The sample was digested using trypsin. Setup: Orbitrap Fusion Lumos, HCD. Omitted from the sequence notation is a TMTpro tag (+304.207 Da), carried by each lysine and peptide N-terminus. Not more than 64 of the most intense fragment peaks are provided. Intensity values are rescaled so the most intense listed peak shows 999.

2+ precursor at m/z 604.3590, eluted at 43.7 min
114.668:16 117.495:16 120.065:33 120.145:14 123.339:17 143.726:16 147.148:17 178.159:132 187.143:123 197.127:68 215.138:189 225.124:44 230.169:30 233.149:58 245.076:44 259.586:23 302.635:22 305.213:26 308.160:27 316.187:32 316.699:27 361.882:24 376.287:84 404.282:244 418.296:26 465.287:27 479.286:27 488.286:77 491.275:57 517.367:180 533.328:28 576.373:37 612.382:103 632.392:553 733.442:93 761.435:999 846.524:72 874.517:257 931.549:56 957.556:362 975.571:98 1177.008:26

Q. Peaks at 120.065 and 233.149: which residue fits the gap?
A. Gap: 113.084 | Match: leucine or isoleucine (L/I) | Residue mass: 113.084

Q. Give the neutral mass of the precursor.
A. A neutral mass of 1206.703 Da follows from (m/z − 1.00728) × 2.

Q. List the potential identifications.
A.
1. VLDELTLT	almost certain

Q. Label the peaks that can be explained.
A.
120.065 y1
215.138 y2-H2O
233.149 y2
245.076 int. DE
305.213 whole tag
316.187 y3-H2O
376.287 a1
404.282 b1
517.367 b2
632.392 b3
733.442 a4
761.435 b4
846.524 a5
874.517 b5
957.556 b6-H2O
975.571 b6

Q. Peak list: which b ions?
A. b1, b2, b3, b4, b5 and b6.

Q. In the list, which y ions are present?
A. y1 and y2.